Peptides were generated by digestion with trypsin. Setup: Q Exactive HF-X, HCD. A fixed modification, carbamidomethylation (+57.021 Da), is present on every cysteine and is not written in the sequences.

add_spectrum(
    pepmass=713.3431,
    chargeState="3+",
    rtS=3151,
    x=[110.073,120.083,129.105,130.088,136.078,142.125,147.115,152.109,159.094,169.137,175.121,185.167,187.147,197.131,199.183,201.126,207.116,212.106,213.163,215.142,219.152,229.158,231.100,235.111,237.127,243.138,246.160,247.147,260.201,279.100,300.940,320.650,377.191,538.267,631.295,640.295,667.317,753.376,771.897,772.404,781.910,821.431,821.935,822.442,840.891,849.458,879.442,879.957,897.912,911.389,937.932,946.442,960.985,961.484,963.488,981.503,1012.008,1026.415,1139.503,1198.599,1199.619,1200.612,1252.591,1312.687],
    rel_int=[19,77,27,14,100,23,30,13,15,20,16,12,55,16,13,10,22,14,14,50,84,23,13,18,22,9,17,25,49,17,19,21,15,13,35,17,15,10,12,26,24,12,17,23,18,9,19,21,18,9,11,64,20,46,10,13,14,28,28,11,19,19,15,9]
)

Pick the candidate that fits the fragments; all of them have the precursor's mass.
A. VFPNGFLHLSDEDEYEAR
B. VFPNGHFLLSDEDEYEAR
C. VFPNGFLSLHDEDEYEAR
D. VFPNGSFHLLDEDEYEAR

Select D (VFPNGSFHLLDEDEYEAR).

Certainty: 0.99
Fragment annotation: 110.073 = imm. H | 120.083 = imm. F | 136.078 = imm. Y | 175.121 = y1 | 219.152 = a2 | 246.160 = y2 | 247.147 = b2 | 538.267 = y4 | 631.295 = y16^3 | 640.295 = PNGSFH internal | 667.317 = y5 | 840.891 = y14^2 | 897.912 = y15^2 | 911.389 = y7 | 937.932 = b16-H2O^2 | 946.442 = y16^2 | 981.503 = b9-H2O | 1026.415 = y8 | 1139.503 = y9 | 1252.591 = y10